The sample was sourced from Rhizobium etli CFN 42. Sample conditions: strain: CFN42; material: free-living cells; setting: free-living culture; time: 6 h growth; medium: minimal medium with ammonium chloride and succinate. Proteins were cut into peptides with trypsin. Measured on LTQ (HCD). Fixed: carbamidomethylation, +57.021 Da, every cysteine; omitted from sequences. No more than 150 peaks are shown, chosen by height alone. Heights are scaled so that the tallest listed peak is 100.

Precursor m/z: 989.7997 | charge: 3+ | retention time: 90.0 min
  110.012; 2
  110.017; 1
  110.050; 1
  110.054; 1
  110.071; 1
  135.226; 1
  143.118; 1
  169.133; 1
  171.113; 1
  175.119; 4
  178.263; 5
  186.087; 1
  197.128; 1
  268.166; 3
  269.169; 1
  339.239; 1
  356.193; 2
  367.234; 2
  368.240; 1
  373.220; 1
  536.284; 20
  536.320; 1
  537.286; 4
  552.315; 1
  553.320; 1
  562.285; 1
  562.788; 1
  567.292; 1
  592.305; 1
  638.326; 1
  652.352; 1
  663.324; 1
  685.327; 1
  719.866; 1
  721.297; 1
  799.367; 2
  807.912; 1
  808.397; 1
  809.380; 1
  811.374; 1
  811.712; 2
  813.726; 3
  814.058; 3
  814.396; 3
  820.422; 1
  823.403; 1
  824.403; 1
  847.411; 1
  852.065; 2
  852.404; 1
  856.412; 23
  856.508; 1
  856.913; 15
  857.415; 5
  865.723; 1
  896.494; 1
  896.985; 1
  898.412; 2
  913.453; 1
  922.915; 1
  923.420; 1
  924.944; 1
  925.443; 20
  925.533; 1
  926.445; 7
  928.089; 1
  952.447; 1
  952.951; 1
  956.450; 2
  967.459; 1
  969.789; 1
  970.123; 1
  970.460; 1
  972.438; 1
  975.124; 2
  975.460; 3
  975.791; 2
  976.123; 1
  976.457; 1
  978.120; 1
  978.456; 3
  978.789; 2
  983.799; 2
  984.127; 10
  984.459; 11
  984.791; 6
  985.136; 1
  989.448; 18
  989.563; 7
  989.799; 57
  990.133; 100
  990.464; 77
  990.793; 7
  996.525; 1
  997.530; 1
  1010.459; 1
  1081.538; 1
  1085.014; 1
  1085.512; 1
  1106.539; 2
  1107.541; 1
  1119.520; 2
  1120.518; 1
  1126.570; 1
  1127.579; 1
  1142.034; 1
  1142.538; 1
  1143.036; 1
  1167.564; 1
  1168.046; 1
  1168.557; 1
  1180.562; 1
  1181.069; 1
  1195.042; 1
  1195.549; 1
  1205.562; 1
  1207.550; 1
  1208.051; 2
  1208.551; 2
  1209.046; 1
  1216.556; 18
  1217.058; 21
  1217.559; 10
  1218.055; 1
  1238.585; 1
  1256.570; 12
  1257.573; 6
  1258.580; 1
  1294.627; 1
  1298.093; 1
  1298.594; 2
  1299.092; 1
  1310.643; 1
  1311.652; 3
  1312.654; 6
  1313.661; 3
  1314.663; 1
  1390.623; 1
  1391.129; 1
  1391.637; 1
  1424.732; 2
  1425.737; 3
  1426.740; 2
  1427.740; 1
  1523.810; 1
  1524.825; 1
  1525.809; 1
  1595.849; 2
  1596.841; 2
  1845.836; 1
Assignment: AVGGEDRNPARPQFTDHYFTGDYPTR (0.90)
Mods: none
Theoretical neutral mass: 2966.3696 Da
Explained intensity: 74%
Protein's organism: Rhizobium etli
Observed mass: 2966.377 Da
Residues whose order the peaks leave open: A1-V2, G3-R7, P9-A10, P12-D16, T20-D22, P24-T25
Fragment assignments: imm H = 110.071 | a2 = 143.118 | b2 = 171.113 | y1 = 175.119 | y3-NH3 = 356.193 | y3 = 373.220 | y4 = 536.284 | y4+i = 537.286 | b11(2+) = 562.285 | b11(2+)+i = 562.788 | b7 = 685.327 | b8 = 799.367 | y7 = 809.380 | b16-H2O(2+) = 847.411 | b16(2+) = 856.412 | b16(2+)+i = 856.913 | b16(2+)+2i = 857.415 | y15(2+) = 922.915 | y15(2+)+i = 923.420 | b17(2+) = 924.944 | y8 = 956.450 | b10 = 967.459 | precursor-H2O(3+) = 983.799 | precursor-NH3(3+) = 984.127 | precursor-NH3(3+)+i = 984.459 | precursor-NH3(3+)+2i = 984.791 | precursor(3+) = 989.799 | precursor(3+)+i = 990.133 | precursor(3+)+2i = 990.464 | precursor(3+)+3i = 990.793 | y18(2+) = 1085.014 | y18(2+)+i = 1085.512 | b11-NH3 = 1106.539 | b11-NH3+i = 1107.541 | y9 = 1119.520 | y9+i = 1120.518 | y19(2+) = 1142.034 | y19(2+)+i = 1142.538 | y19(2+)+2i = 1143.036 | b22-H2O(2+) = 1207.550 | b22-H2O(2+)+i = 1208.051 | b22-H2O(2+)+2i = 1208.551 | b22-H2O(2+)+3i = 1209.046 | b22(2+) = 1216.556 | b22(2+)+i = 1217.058 | b22(2+)+2i = 1217.559 | b22(2+)+3i = 1218.055 | y10 = 1256.570 | y10+i = 1257.573 | y10+2i = 1258.580 | b23(2+) = 1298.093 | b23(2+)+i = 1298.594 | b23(2+)+2i = 1299.092 | y24-NH3(2+) = 1390.623 | y24-NH3(2+)+i = 1391.129 | y24-NH3(2+)+2i = 1391.637